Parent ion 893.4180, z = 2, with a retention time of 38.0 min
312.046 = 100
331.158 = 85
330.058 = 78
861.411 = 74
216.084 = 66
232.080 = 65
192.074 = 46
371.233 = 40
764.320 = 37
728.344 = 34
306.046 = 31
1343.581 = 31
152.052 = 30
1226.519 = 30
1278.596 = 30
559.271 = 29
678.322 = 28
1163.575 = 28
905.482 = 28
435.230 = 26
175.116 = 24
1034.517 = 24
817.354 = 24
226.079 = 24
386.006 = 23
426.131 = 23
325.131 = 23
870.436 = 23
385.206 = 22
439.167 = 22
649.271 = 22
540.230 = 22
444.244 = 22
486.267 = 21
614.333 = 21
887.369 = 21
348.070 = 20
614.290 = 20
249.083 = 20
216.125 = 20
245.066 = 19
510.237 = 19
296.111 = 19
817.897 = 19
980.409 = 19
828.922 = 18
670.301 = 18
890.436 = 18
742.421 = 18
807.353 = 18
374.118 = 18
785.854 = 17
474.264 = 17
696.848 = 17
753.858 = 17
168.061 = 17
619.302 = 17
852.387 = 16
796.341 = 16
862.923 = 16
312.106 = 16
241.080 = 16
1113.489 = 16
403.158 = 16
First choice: SKDLDEEYKQDLM[+15.9949]R (very high, 99%)
Mods: oxidation on M13 | Chemical formula: C74H120N20O29S | Calculated monoisotopic mass: 1784.8251 Da | Bond coverage: 9 of 13 | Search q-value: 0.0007 | Measured neutral mass: 1784.821 Da | Residues whose order the peaks leave open: S1-K2, Q10-D11, L12-M13
Fragment matches: y(1) (175.116), b(3) (331.158), y(3) (435.230), b(4) (444.244), y(4)-64 (486.267), b(5) (559.271), y(9)^2+ (614.290), b(6)-18 (670.301), y(5) (678.322), y(11)^2+ (728.344), y(6)-64 (742.421), y(12)-64^2+ (753.858), y(12)^2+ (785.854), b(7) (817.354), y(7)-64 (905.482), b(8) (980.409), y(8)-64 (1034.517), y(10)-64 (1278.596)

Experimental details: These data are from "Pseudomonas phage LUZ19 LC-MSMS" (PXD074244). Origin (species): Pseudomonas phage LUZ19. Digestion was done with trypsin. Mass spectrometer used: impact II.